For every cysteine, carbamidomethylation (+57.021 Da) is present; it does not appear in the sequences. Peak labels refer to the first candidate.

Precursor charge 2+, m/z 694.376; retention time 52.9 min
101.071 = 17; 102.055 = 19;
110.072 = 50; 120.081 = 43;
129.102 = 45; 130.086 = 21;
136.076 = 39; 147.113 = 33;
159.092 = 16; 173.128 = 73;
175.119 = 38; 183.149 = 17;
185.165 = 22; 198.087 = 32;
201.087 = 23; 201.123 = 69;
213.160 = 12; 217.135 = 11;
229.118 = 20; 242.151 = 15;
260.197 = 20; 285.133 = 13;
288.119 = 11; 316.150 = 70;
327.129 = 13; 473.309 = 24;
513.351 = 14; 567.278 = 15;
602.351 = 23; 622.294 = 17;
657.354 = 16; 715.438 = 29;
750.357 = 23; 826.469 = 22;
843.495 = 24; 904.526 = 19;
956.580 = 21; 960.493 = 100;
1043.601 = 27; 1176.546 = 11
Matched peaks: 147.113 (y1), 260.197 (y2), 473.309 (y4), 602.351 (y5), 715.438 (y6), 843.495 (y7), 956.580 (y8), 1043.601 (y9), 129.102 (y1-H2O), 130.086 (y1-NH3), 826.469 (y7-NH3), 657.354 (y12-NH3²⁺), 198.087 (b3-H2O), 327.129 (b4-H2O), 288.119 (int SAE), 101.071 (imm Q), 102.055 (imm E)
Best hit: GSAESLQLENVLK, probability 0.99
PTMs: none; Molecular formula: C59H102N16O22; Monoisotopic mass: 1386.7355 Da; Explained intensity: 35%; Bond coverage: 8 of 12; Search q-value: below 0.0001; Observed mass: 1386.737 Da; Order taken from the database: G1-E4, N10-V11

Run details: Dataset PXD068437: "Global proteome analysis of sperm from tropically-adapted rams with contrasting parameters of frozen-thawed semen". The sample is from Ovis aries. Recorded for this sample: strain: hair sheep. The digest was prepared with trypsin. The instrument was Q Exactive Plus.